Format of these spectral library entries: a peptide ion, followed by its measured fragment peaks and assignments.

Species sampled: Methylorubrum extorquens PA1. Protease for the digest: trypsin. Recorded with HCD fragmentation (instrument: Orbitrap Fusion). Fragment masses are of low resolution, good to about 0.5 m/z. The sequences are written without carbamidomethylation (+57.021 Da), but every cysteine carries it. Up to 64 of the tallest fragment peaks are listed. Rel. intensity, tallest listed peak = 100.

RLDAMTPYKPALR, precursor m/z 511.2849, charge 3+
	129.21 49 a1
	130.17 6
	159.20 5
	175.12 10 y1
	200.64 6
	228.45 11
	233.07 8
	261.09 7
	292.25 5
	321.42 6
	335.89 6
	342.44 5
	344.88 5 b6 2+
	359.36 9 y3
	384.13 6
	385.27 7 b3
	388.86 9
	422.59 19
	423.31 6
	439.25 12 b4-NH3 or y4-NH3
	448.35 6
	456.23 100 b4 or y4
	457.29 13
	458.31 6
	469.31 5
	472.28 5
	476.02 6
	489.58 6
	493.70 9
	494.56 13
	496.96 11
	502.55 19
	505.59 16 precursor-H2O 3+
	506.21 6
	518.60 6
	534.18 5
	537.44 8
	559.33 5 a5
	560.34 5
	570.34 6 b5-NH3
	584.51 18 y5
	585.56 8 y5 13C
	587.31 27 b5 or b10 2+
	588.31 9
	603.42 6
	616.34 11
	619.36 6
	627.39 7
	630.25 5
	644.25 9
	645.00 5
	652.51 12
	660.36 7
	670.48 20 b12-H2O 2+ or b6-H2O
	671.47 6
	688.42 29 b6 or y12 2+
	689.35 9
	737.05 5
	747.55 20 y6
	763.56 6
	844.58 33 y7
	845.58 10 y7 13C
	920.50 10
	948.52 18 b8
Confidence in the match: 99%

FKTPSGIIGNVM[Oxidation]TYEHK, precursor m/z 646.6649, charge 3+
	120.12 26 Imm-F
	129.13 100 y1-H2O
	147.13 13 y1
	199.17 14
	231.22 22
	244.12 18
	259.00 14
	276.01 64
	284.18 29 y2
	288.14 18
	327.14 15
	352.22 13
	355.14 25
	360.44 22
	377.29 30 b3
	394.59 14
	420.15 22
	444.22 16
	456.23 27 b4-H2O
	462.11 23
	489.00 15
	507.52 15
	534.68 20
	537.71 24
	547.87 34 y9 2+
	560.62 13
	562.96 24
	569.49 14
	576.48 15 y4
	585.39 20
	592.89 15
	593.69 16
	601.21 13
	603.50 52
	604.34 29
	607.64 14
	611.31 16
	620.36 24
	625.84 19
	634.99 17
	637.27 32
	638.05 26
	641.31 28
	659.39 14 y5-H2O
	660.58 33 y11 2+
	677.43 24 y5
	713.61 24
	717.73 17
	723.59 28
	731.48 27 b7
	772.91 28
	781.53 74 y14 2+
	782.49 18
	791.12 24
	823.12 44 y15-H2O 2+
	824.33 36
	829.58 22
	831.93 37 y15 2+
	839.60 16
	875.49 20
	1037.58 16 y8
	1094.64 56 y9
	1207.64 17 y10
	1208.71 16 y10 13C
Confidence in the match: 99%

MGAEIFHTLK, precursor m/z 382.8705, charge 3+
	110.26 21
	120.16 42 Imm-F
	129.13 100 y1-H2O
	130.11 44
	147.12 42 y1
	155.10 11
	157.15 13
	173.08 18
	175.03 16
	187.17 11
	189.08 8 b2
	195.02 12
	197.09 19
	200.98 10
	213.07 10
	215.17 25
	221.06 9
	224.91 8
	233.11 9
	239.05 31
	240.13 11
	251.09 13
	257.05 10
	258.10 40
	260.11 15 b3
	268.01 9
	274.18 8
	285.08 29
	307.80 9
	333.84 8
	343.29 9 y3-H2O
	360.22 7
	361.22 30 y3
	362.20 18
	367.08 12
	368.13 16
	380.19 8 y6 2+
	386.20 17
	398.17 10
	405.42 14
	411.33 10
	426.14 11
	434.40 10
	435.38 26 b8-H2O 2+ or y7-H2O 2+
	436.27 12
	462.01 10
	480.33 34
	481.29 32
	490.42 13
	498.32 38 y4
	499.22 24
	500.23 9
	509.26 11
	592.36 8
	602.35 10
	627.40 17
	628.39 10
	645.45 54 y5
	646.36 25 y5 13C
	758.58 24 y6
	759.61 18
	869.58 10
	887.58 14 y7
	888.60 9 y7 13C
Confidence in the match: 99%

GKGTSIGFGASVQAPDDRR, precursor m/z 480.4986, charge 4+
	120.09 39 Imm-F
	121.19 4
	129.17 12
	145.13 5
	155.16 8
	159.05 6
	166.04 4
	173.14 16
	175.21 11 y1
	177.06 9
	178.07 4
	205.10 6
	206.40 4
	223.68 5
	226.12 6
	249.35 7
	258.45 6
	259.20 5
	262.14 4
	287.17 5
	314.12 4
	329.76 5
	331.17 13 y2
	338.59 4
	353.32 4
	365.24 4
	372.99 7
	385.20 5
	398.20 5
	411.42 6
	413.26 5 b5-H2O
	420.93 12
	425.07 5
	427.35 4
	428.22 4 y3-H2O
	429.32 17 y7 2+ or y3-NH3
	431.21 4 b5
	446.32 6 y3
	468.74 6
	471.58 6
	488.37 4
	516.52 5
	522.51 41 y9 2+
	523.36 13
	557.92 22 y10 2+
	558.73 8
	578.03 4
	586.44 100 y11 2+
	587.28 16
	589.37 7
	590.42 5
	601.37 11 b7
	604.38 11
	641.29 5
	659.67 6
	660.37 7
	665.28 4
	670.80 5
	688.69 28 y13 2+
	712.49 4
	717.43 8
	745.37 10 y14 2+
	788.50 11 y15 2+
	805.65 5
Confidence in the match: 99%

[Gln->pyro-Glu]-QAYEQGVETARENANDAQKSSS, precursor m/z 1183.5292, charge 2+
	175.26 86
	240.12 33
	265.13 30
	397.84 28
	408.25 58 y4
	409.23 61
	426.39 32
	429.08 41
	445.39 33
	507.14 32
	514.49 27
	536.31 29 y5
	546.32 45
	585.24 41 b5-H2O
	607.44 65 y6
	620.66 40
	660.42 57 b6
	700.58 58
	733.57 27
	800.66 38
	808.26 64
	815.48 42
	831.10 28
	835.44 57
	839.41 29
	853.44 27
	860.18 73
	867.36 39
	881.52 31
	885.84 34
	898.40 33
	899.23 42
	911.98 28
	916.47 30
	933.86 27
	935.24 55
	938.11 46
	946.46 55 y18 2+
	949.49 49
	952.55 29
	983.53 30
	1001.27 39
	1010.80 36
	1013.97 56
	1018.09 37
	1035.49 55
	1043.59 68 b10-NH3
	1065.12 51
	1069.57 30
	1078.57 30 b20-H2O 2+
	1087.44 33
	1088.18 75
	1105.84 34
	1112.41 58
	1113.63 34
	1122.16 46
	1131.19 28 b21 2+
	1140.54 43
	1165.73 100
	1175.07 50
	1289.64 28 y12-NH3
	1345.71 56 b12
	1399.30 34
	1530.83 36 b14
Confidence in the match: 99%

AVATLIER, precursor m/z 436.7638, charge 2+
	115.23 5
	120.14 15
	129.20 22
	130.14 12
	143.14 100 a2
	147.15 5
	157.13 17 y1-H2O
	159.06 14
	171.14 60 b2
	172.20 7
	173.11 7
	175.05 30 y1
	185.09 12
	197.18 6
	198.88 9
	201.08 7
	224.10 5 b3-H2O
	242.18 7 b3
	269.09 5
	272.08 11
	277.70 5
	304.21 8 y2
	319.10 5
	331.18 11
	333.49 7
	334.30 6
	337.09 6
	342.48 14
	343.23 8 b4
	360.88 8
	371.30 9
	375.03 11
	382.23 5
	383.07 8
	385.01 18
	399.99 8
	402.36 6
	417.27 17 y3
	418.18 7
	427.45 9
	428.37 6
	432.21 19
	433.32 9
	456.46 7
	473.25 5
	474.43 6
	498.49 6
	504.30 15
	530.34 14 y4
	531.36 7
	535.16 6
	545.43 10
	570.47 5
	597.69 6
	603.28 12
	616.39 11
	631.34 19 y5
	658.48 5
	659.40 6
	684.51 10
	687.44 5
	702.46 87 y6
	703.45 24 y6 13C
	715.53 7
Confidence in the match: 99%